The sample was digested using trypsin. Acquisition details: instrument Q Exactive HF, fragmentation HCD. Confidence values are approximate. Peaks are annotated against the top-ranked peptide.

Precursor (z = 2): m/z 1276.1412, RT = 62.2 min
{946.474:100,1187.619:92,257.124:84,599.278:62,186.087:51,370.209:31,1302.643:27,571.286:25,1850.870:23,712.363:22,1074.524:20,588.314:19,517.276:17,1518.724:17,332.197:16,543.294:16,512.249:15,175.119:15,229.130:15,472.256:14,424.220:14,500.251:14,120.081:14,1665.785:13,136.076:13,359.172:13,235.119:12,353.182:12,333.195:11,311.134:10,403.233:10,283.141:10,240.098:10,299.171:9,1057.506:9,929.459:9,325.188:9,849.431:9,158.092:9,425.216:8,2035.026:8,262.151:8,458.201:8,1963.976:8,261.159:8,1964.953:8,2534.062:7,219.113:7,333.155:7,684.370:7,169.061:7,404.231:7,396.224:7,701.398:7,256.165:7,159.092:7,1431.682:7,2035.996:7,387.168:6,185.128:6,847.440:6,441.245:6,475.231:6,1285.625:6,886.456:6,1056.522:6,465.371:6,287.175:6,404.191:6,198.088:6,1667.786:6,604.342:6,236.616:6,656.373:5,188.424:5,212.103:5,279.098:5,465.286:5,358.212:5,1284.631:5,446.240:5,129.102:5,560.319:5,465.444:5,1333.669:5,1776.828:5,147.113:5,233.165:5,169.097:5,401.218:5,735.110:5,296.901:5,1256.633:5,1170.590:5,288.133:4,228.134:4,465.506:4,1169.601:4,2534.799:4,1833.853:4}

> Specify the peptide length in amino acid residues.
Length: 23 residues.

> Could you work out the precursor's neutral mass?
Computed: 2550.268 Da. Method: (m/z − 1.00728) × 2.

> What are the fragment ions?
y1 +R 175.119
y2 +S 262.151
y3 +Y 425.216
y4 +S 512.249
y5 +S 599.278
y6 +I 712.363
y8 +PH 946.474
y9 +Q 1074.524
y10 +L 1187.619
y11 +N(+0.98) 1302.643
y12 +E 1431.682
y13 +S 1518.724
y14 +F 1665.785
y16 +GQ 1850.870
b2 +NA 186.087
b3 +A 257.124
b4 +L 370.209
b5 +F 517.276
b6 +A 588.314
b7 +L 701.398
y9-H2O 1056.522
y9-NH3 1057.506
y10-H2O 1169.601
y10-NH3 1170.590
y11-H2O 1284.631
y11-NH3 1285.625
y15-NH3 1776.828
y16-NH3 1833.853
b2-NH3 169.061
b3-NH3 240.098
b4-NH3 353.182
b5-NH3 500.251
b6-NH3 571.286
b7-NH3 684.370
a2 158.092
a3 229.130
a6 560.319
int. AL 185.128
int. FA 219.113
int. LF-CO 233.165
int. PH 235.119
int. AAL 256.165
int. LF 261.159
int. LGQ 299.171
int. ALF 332.197
int. GQF 333.155
int. AALF 403.233
int. LGQF 446.240
imm(F) 120.081
imm(Y) 136.076

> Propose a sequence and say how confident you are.
1. NAALFALGQFSEN(+0.98)LQPHISSYSR - 0.99

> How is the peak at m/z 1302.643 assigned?
At m/z 1302.643 the ion is y11, which denotes the last 11 residues (NLQPHISSYSR), charge 1+.

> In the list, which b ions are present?
b2, b3, b4, b5, b6 and b7.

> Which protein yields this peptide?
Importin-4 (IPO4, Q8TEX9), residues 412 to 434.

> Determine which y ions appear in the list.
y1, y2, y3, y4, y5, y6, y8, y9, y10, y11, y12, y13, y14 and y16.